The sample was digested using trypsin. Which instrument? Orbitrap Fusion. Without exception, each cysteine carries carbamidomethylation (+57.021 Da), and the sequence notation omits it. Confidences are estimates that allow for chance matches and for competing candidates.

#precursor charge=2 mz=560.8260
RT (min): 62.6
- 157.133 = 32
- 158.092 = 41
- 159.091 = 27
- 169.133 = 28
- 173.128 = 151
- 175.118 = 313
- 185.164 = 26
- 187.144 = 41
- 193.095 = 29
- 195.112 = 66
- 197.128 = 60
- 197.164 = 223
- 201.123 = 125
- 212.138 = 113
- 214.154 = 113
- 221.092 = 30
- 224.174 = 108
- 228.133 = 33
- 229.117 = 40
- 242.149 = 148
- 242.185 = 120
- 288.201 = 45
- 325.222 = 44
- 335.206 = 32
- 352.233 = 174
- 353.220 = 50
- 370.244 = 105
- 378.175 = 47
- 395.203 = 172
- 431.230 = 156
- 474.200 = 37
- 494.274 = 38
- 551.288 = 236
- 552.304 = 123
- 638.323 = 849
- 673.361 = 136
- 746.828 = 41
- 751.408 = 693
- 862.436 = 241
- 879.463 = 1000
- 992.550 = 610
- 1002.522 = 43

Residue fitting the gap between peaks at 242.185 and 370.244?
For a gap of 128.059, the match is glutamine (Q), with residue mass 128.059.

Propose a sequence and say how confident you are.
KLQISGVGYR, probability 99%

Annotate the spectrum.
- y1-NH3, 158.092
- internal-IS-CO, 173.128
- y1, 175.118
- internal-GY-CO, 193.095
- internal-IS, 201.123
- internal-LQ-CO, 214.154
- internal-GY, 221.092
- b2-H2O, 224.174
- internal-LQ, 242.149
- b2, 242.185
- b3-H2O, 352.233
- b3-NH3, 353.220
- b3, 370.244
- y3-NH3, 378.175
- y3, 395.203
- y8-H2O 2+, 431.230
- y4, 494.274
- y5, 551.288
- precursor-NH3 2+, 552.304
- y6, 638.323
- y7, 751.408
- y8-NH3, 862.436
- y8, 879.463
- y9, 992.550

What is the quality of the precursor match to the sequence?
theoretical_mz=560.8273; error=-2.3 ppm.

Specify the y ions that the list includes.
y1, y3, y4, y5, y6, y7, y8 and y9.